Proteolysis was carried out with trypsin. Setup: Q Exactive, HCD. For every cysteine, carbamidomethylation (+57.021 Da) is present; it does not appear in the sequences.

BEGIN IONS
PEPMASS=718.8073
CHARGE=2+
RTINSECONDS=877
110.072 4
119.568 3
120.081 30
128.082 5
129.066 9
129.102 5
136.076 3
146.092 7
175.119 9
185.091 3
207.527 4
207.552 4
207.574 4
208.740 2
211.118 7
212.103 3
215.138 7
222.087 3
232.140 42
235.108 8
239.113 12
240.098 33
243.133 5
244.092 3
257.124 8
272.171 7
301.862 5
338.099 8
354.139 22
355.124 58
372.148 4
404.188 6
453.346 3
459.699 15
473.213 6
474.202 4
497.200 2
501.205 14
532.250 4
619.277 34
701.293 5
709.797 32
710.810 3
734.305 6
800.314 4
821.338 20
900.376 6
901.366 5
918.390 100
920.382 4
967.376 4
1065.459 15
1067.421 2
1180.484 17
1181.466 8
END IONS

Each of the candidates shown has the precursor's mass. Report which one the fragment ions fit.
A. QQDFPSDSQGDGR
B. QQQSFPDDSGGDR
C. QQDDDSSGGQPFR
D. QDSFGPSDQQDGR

A

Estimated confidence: 99%
Interpreted peaks: Imm-F (120.08), y1+ (175.12), internal PS (185.09), y2+ (232.14), b2-H2O+ (239.11), b2-NH3+ (240.10), internal QD (244.09), b2+ (257.12), b3-H2O+ (354.14), b3-NH3+ (355.12), b3+ (372.15), y4+ (404.19), y9++ (459.70), b4-H2O+ (501.21), y5+ (532.25), y6+ (619.28), p-H2O++ (709.80), y7+ (734.31), b7-H2O+ (800.31), y8+ (821.34), y9-H2O+ (900.38), y9-NH3+ (901.37), y9+ (918.39), y10+ (1065.46), y11+ (1180.48)